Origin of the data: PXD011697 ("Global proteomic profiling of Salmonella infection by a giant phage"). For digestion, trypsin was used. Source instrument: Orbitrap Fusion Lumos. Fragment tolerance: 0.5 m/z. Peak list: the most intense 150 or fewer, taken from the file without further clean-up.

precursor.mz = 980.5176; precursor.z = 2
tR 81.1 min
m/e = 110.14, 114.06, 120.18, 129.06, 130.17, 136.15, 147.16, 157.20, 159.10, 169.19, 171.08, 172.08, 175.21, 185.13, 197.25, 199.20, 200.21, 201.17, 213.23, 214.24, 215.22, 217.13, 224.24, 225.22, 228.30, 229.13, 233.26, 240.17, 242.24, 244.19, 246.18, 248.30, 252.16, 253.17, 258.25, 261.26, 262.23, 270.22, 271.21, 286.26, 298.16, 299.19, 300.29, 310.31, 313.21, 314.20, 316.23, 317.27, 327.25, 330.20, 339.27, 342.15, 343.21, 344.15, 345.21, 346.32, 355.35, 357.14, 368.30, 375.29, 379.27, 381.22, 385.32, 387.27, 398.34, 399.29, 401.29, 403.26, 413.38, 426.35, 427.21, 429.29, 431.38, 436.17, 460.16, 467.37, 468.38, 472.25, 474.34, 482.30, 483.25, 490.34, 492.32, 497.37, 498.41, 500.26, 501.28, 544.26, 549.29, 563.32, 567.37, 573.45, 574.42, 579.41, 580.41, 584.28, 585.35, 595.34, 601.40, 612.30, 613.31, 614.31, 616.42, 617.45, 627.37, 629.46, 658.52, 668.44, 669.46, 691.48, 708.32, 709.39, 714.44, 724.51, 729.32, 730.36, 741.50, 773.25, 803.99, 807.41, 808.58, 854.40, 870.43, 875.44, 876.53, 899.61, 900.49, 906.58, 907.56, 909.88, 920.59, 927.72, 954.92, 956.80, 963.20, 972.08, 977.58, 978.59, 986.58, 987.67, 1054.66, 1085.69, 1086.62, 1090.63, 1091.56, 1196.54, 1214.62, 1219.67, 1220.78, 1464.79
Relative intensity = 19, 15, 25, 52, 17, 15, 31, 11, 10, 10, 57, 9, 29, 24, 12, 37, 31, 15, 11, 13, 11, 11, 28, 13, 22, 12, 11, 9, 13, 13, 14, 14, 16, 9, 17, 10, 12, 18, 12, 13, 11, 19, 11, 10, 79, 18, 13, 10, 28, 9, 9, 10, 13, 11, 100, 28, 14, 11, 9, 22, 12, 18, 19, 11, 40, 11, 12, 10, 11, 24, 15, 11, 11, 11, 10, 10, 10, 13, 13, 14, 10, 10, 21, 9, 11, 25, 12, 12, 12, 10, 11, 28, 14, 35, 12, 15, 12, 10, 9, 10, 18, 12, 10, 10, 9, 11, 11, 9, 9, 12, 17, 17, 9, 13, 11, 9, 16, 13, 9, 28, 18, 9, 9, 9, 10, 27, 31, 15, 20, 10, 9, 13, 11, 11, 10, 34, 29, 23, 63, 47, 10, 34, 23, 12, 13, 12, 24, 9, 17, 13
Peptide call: [Acetyl]-VKDDLQELAVVESFPTK
Posterior probability: 0.85
Other possibilities: none
Modified residues: acetylation on the N-terminus
Calculated mass: 1959.0201 Da
Precursor mass error: +0.3 ppm
Share of listed intensity explained: 26%
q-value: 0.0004
Observed mass: 1959.021 Da
Order taken from the database: V1-K2
Fragment assignments: 147.16 y1 | 248.30 y2 | 345.21 y3 | 492.32 y4 | 579.41 y5 | 708.32 y6 | 807.41 y7 | 906.58 y8 | 977.58 y9 | 1090.63 y10 | 1219.67 y11 | 270.22 b2 | 385.32 b3 | 500.26 b4 | 613.31 b5 | 741.50 b6 | 870.43 b7 | 1054.66 b9 | 129.06 y1-H2O | 327.25 y3-H2O | 474.34 y4-H2O | 252.16 b2-H2O | 368.30 b3-NH3 | 482.30 b4-H2O | 595.34 b5-H2O | 114.06 a1 | 242.24 a2 | 472.25 a4 | 120.18 imm(F) | 580.41 y5 isotope | 808.58 y7 isotope